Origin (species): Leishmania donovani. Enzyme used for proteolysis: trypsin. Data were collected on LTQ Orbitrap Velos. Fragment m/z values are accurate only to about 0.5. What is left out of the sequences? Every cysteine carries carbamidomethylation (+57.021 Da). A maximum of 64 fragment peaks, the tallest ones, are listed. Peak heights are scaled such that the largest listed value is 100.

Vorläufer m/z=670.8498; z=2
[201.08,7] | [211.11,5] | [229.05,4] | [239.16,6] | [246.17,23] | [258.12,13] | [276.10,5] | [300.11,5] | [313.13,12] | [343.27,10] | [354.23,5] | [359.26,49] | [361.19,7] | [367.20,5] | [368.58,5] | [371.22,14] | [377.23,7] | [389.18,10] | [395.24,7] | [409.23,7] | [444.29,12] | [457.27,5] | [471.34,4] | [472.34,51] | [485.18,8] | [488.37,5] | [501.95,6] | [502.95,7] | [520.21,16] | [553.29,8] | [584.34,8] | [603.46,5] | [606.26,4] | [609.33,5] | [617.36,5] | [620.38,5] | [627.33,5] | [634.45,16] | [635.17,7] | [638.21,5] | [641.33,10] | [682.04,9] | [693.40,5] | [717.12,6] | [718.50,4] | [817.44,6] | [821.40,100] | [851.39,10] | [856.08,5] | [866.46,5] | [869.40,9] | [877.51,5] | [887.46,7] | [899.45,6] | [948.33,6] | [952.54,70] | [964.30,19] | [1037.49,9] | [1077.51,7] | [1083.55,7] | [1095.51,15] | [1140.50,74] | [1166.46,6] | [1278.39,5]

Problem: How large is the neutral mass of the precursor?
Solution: 1339.685 Da, i.e. (m/z − 1.00728) × 2.

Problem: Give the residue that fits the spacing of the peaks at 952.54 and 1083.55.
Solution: The distance between the peaks is 131.01, which fits the residue mass of methionine (M), 131.04.

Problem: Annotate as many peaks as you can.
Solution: 246.17 (y2 +AR) | 359.26 (y3 +L) | 472.34 (y4 +L) | 821.40 (y6 +YW) | 952.54 (y7 +M) | 1083.55 (y8 +M) | 1140.50 (y9 +G) | 627.33 (y10^2+ +I) | 201.08 (b2 +SI) | 258.12 (b3 +G) | 389.18 (b4 +M) | 520.21 (b5 +M) | 869.40 (b7 +YW) | 1095.51 (b9 +LL) | 1166.46 (b10 +A) | 229.05 (y2-17) | 641.33 (y5-17) | 371.22 (b4-18) | 851.39 (b7-18) | 964.30 (b8-18) | 1077.51 (b9-18) | 361.19 (a4)

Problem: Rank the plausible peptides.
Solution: SIGMMYWLLAR (confidence 99%)

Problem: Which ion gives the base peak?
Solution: What appears at m/z 821.40 is y6, namely the last 6 residues (YWLLAR), charge 1+.

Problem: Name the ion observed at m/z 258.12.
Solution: m/z 258.12 is b3: the first 3 residues (SIG), charge 1+.

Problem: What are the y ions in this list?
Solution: y2, y3, y4, y6, y7, y8, y9 and y10.

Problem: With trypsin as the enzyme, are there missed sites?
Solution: No missed sites.